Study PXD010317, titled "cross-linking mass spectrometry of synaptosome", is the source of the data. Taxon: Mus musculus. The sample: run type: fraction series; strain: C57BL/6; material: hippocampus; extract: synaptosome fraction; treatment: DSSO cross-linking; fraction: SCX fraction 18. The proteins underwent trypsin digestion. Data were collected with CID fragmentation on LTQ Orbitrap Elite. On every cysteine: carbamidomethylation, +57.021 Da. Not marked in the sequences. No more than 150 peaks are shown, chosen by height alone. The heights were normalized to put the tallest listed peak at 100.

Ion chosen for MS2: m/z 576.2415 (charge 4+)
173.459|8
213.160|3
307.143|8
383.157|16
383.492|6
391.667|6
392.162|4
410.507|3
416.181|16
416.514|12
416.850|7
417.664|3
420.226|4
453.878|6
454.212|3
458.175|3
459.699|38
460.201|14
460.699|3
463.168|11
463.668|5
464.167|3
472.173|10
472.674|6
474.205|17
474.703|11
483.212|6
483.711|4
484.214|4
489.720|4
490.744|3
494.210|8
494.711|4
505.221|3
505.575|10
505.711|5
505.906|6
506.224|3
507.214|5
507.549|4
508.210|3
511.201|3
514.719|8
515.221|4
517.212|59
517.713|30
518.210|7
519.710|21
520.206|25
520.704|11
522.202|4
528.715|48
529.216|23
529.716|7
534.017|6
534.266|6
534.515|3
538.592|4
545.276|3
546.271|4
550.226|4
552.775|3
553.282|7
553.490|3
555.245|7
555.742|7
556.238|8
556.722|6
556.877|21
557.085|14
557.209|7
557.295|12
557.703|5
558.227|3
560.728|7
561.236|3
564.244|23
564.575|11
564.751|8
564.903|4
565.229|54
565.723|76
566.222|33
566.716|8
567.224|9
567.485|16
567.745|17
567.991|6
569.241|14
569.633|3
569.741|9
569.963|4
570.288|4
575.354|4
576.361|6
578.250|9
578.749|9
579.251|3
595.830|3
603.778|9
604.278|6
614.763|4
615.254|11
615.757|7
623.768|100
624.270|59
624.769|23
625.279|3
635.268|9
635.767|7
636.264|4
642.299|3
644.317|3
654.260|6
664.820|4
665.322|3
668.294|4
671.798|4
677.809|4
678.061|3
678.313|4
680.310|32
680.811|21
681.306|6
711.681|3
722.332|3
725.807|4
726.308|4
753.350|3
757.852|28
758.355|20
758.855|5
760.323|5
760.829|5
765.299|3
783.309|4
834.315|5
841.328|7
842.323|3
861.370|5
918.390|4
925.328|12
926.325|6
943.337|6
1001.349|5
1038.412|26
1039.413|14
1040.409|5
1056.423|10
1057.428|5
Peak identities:
m/z 213.160: int LV
m/z 307.143: y2
m/z 383.157: y10³⁺
m/z 383.492: y10³⁺ 13C
m/z 392.162: b6²⁺
m/z 416.181: y11³⁺
m/z 416.514: y11³⁺ 13C
m/z 416.850: y11³⁺ 13C2
m/z 420.226: y3
m/z 453.878: y12³⁺
m/z 454.212: y12³⁺ 13C
m/z 459.699: y8²⁺
m/z 460.201: y8²⁺ 13C
m/z 460.699: y8²⁺ 13C2
m/z 463.168: b7-H2O²⁺
m/z 463.668: b7-H2O²⁺ 13C
m/z 464.167: b7-H2O²⁺ 13C2
m/z 472.173: b7²⁺
m/z 472.674: b7²⁺ 13C
m/z 507.214: y13³⁺
m/z 507.549: y13³⁺ 13C
m/z 508.210: y9-H2O²⁺
m/z 517.212: y9²⁺
m/z 517.713: y9²⁺ 13C
m/z 518.210: y9²⁺ 13C2
m/z 519.710: b8-H2O²⁺
m/z 520.206: b8-NH3²⁺
m/z 520.704: b8-NH3²⁺ 13C
m/z 528.715: b8²⁺
m/z 529.216: b8²⁺ 13C
m/z 529.716: b8²⁺ 13C2
m/z 550.226: y14³⁺
m/z 565.229: y10-H2O²⁺
m/z 565.723: y10-NH3²⁺
m/z 566.222: y10-NH3²⁺ 13C
m/z 569.241: b9-H2O²⁺
m/z 569.741: b9-H2O²⁺ 13C
m/z 578.250: b9²⁺
m/z 578.749: b9²⁺ 13C
m/z 579.251: b9²⁺ 13C2
m/z 614.763: y11-H2O²⁺
m/z 615.254: y11-NH3²⁺
m/z 615.757: y11-NH3²⁺ 13C
m/z 623.768: y11²⁺
m/z 624.270: y11²⁺ 13C
m/z 624.769: y11²⁺ 13C2
m/z 635.268: b10²⁺
m/z 635.767: b10²⁺ 13C
m/z 636.264: b10²⁺ 13C2
m/z 644.317: y5
m/z 654.260: b5
m/z 671.798: y12-NH3²⁺
m/z 680.310: y12²⁺
m/z 680.811: y12²⁺ 13C
m/z 760.323: y13²⁺
m/z 760.829: y13²⁺ 13C
m/z 765.299: b6-H2O
m/z 783.309: b6
m/z 861.370: y7
m/z 918.390: y8
m/z 925.328: b7-H2O
m/z 926.325: b7-H2O 13C
m/z 943.337: b7
m/z 1038.412: b8-H2O
m/z 1039.413: b8-H2O 13C
m/z 1040.409: b8-H2O 13C2
m/z 1056.423: b8
m/z 1057.428: b8 13C
Putative IDs: {"ECHINECLVNN[Deamidated]GGCSHICK": "98%"}
Mass error: -1.1 ppm | Intensity explained: 66% | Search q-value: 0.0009 | Source protein: Very low-density lipoprotein receptor (Vldlr, P98156) | Precursor neutral mass: 2300.937 Da